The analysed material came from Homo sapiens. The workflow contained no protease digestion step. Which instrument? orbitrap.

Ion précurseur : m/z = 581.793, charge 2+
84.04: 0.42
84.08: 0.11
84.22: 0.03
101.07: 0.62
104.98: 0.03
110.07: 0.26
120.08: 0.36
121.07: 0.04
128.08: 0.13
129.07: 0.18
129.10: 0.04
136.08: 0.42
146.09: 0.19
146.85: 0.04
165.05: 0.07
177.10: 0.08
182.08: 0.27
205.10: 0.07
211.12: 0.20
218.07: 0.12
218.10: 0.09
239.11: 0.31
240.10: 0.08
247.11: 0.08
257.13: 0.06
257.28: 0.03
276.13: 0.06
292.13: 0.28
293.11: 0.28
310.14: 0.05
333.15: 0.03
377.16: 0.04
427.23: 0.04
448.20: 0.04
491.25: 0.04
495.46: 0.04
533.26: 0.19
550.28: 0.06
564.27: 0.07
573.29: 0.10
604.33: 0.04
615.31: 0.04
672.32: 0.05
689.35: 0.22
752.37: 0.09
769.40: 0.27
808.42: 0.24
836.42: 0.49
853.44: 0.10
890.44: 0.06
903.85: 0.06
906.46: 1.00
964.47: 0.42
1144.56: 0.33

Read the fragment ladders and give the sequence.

The neutral mass is 1161.571 Da for the 2+ precursor at m/z 581.793.

y series (read from the C-terminus; start 19.018, water plus a proton):
y1 182.08: +163.06 = Y
y2 310.14: +128.06 = Q
y? 769.40: +459.26 = a stretch of undetermined residues
y? 906.46: +137.06 = H
Taking the last y ion from MH+ leaves 256.12 = a mass that would fit Q + Q

b ions, from the N-terminus, starting at a proton (1.007):
b2 257.13: +256.12 = a mass that would fit Q + Q
b4 550.28: +293.15 = tentatively H + R, order unknown
b? 853.44: +303.16 = tentatively F + R, order unknown
Subtract the last b ion from the whole peptide (MH+, less water): 291.13 = tentatively Q + Y, order unknown

Joining the ladders at b 550.28 and y 769.40: 156.09 = R

Reading, N- to C-terminus: (256.12 Da)HR(303.16 Da)QY (unresolved stretches are given as masses).

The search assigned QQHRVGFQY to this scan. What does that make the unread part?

Gap 256.12 -> QQ (256.117)
Gap 303.16 -> VGF (303.158)
Peptide mass: 1161.568 Da (calculated).

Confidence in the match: very strong, 99%
Fragment assignments:
mz,ion
84.04,Imm-Q-NH3
101.07,a1
110.07,Imm-H
120.08,Imm-F
136.08,Imm-Y
177.10,int(GF-CO)
182.08,y1
205.10,int(GF)
239.11,b2-H2O
240.10,b2-NH3
257.13,b2
276.13,int(FQ)
292.13,y2-H2O
293.11,y2-NH3
310.14,y2
333.15,int(GFQ)
377.16,b3-NH3
427.23,b7++
491.25,b8++
533.26,b4-NH3
550.28,b4
573.29,precursor-NH3++
689.35,b6-NH3
752.37,y6-NH3
769.40,y6
836.42,b7-NH3
853.44,b7
906.46,y7
964.47,b8-NH3